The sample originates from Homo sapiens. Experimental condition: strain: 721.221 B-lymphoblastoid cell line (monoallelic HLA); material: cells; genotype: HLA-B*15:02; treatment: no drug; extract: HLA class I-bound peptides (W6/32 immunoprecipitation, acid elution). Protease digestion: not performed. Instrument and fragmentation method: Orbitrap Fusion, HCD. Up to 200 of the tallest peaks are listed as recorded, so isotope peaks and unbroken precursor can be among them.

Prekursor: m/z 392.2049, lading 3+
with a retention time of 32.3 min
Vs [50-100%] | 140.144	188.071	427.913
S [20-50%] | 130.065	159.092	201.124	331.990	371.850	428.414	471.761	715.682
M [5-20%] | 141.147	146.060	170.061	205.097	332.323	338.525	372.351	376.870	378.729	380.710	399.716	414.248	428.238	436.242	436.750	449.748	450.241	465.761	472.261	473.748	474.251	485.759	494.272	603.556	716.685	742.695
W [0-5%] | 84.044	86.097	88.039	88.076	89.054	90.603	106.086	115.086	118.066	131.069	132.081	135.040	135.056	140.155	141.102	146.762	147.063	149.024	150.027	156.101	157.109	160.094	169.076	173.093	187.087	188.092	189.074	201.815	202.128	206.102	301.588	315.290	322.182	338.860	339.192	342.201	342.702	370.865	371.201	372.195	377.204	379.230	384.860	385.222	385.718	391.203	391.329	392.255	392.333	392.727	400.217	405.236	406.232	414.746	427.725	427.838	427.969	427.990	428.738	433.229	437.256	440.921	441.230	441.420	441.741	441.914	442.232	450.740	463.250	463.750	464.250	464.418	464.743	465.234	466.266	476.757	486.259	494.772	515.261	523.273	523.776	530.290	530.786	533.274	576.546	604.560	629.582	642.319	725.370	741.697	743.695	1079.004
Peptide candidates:
1. DIRQERTAW [99%]
PTMs: none
Elemental formula: C50H79N17O16
Precursor error: +3.2 ppm
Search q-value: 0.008
Source protein: E3 ubiquitin-protein ligase TRIM22 (TRIM22, Q8IYM9)
Position in protein: 164-172
Order taken from the database: Q4-E5
Peak assignments: y1 at 205.097 | y7²⁺ at 473.748 | y8²⁺ at 530.290 | b3 at 385.222 | b5 at 642.319 | b6²⁺ at 399.716 | b7²⁺ at 450.241 | b8²⁺ at 485.759 | y1-H2O at 187.087 | y7-H2O²⁺ at 464.743 | y7-NH3²⁺ at 465.234 | b7-H2O²⁺ at 441.230 | b8-H2O²⁺ at 476.757 | a1 at 88.039 | a2 at 201.124 | imm. E-H2O at 84.044 | imm. L/I at 86.097 | imm. W at 159.092 | imm. W iso1 at 160.094 | a2 iso1 at 202.128 | y1 iso1 at 206.102 | b6²⁺ iso1 at 400.217 | b7²⁺ iso1 at 450.740 | y7²⁺ iso1 at 474.251 | b8²⁺ iso1 at 486.259